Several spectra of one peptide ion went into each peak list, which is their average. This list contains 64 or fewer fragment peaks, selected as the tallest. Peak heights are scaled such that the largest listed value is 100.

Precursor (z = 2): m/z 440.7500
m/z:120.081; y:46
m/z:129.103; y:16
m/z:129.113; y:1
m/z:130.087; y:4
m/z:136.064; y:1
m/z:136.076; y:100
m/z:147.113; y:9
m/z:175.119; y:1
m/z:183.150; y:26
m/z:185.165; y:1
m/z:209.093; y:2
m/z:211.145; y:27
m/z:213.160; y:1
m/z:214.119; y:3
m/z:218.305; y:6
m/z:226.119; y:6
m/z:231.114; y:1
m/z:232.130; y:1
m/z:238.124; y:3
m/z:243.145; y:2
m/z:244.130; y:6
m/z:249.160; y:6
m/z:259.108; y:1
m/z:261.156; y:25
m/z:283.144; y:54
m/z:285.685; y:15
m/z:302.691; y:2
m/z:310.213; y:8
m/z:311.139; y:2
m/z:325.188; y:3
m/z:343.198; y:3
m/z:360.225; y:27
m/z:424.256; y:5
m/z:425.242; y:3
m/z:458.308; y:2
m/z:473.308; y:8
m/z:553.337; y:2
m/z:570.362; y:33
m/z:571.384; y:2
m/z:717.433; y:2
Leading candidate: YFPIVNK
Est. probability: 0.99
Competing matches: n/a
Matched intensity: 91%
Ion assignments: 120.081 -> imm. F; 129.103 -> y1-H2O; 130.087 -> y1-NH3; 136.076 -> imm. Y; 147.113 -> y1; 183.150 -> internal-PI-CO; 185.165 -> internal-IV-CO; 211.145 -> internal-PI; 213.160 -> internal-IV; 214.119 -> internal-VN; 243.145 -> y2-H2O; 244.130 -> y2-NH3; 261.156 -> y2; 283.144 -> a2; 285.685 -> y5^2+; 310.213 -> internal-PIV; 311.139 -> b2; 343.198 -> y3-NH3; 360.225 -> y3; 424.256 -> internal-PIVN; 473.308 -> y4; 553.337 -> y5-NH3; 570.362 -> y5; 717.433 -> y6

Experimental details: The sample under study is from Escherichia coli. MS/MS fragmentation: HCD.